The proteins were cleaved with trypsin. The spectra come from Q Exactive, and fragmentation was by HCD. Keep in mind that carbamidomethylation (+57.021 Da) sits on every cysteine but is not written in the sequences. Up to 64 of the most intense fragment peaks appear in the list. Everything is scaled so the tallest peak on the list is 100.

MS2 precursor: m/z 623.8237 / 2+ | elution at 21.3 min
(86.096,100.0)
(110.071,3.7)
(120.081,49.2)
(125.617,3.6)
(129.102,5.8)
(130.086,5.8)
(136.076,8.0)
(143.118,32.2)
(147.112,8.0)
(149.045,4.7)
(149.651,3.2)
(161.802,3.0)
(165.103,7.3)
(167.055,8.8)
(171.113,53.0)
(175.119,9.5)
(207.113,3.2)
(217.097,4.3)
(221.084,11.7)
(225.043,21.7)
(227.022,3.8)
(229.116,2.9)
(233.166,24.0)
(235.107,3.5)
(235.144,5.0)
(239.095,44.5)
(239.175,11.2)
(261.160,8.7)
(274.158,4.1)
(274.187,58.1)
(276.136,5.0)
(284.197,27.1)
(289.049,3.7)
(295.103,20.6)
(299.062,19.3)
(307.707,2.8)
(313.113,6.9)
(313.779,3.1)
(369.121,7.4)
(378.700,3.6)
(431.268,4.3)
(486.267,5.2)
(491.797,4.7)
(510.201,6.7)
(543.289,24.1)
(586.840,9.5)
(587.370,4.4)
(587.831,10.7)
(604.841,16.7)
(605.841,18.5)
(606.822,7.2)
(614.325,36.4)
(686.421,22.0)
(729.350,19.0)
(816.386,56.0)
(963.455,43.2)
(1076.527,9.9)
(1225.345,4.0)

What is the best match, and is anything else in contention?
{"AVIFSDAGPDVR": 0.99}

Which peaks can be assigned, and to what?
86.096: imm. L/I, 120.081: imm. F, 143.118: a2, 171.113: b2, 175.119: y1, 207.113: internal-FS-CO, 217.097: internal-FS-H2O, 233.166: internal-IF-CO, 235.107: internal-FS, 261.160: internal-IF, 274.187: y2, 284.197: b3, 431.268: b4, 486.267: y4, 543.289: y5, 614.325: y6, 729.350: y7, 816.386: y8, 963.455: y9

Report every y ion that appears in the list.
y1, y2, y4, y5, y6, y7, y8 and y9.

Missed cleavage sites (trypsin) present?
No missed sites.

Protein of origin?
Alpha-L-fucosidase 1 (FUC1, Q8GW72, Arabidopsis thaliana), residues 219 to 230; it is shared, with other genes numbering 2.